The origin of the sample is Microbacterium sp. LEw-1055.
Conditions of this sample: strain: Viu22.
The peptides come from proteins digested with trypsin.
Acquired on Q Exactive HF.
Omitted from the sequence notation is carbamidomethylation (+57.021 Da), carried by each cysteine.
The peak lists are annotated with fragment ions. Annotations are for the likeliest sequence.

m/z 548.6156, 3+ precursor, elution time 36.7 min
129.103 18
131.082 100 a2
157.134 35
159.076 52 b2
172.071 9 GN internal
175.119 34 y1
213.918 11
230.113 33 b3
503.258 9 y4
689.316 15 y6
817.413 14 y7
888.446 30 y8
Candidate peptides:
* SAAIEGNIAKADEAQR (prob. 90%)
PTMs: none
Formula: C67H114N22O26
Error: -1.5 ppm
Matched intensity: 82%
Backbone bonds with an ion: 7 of 15
Protein match: ATP synthase subunit b (atpF, A0A2T7WWV9)
Position in protein: 58-73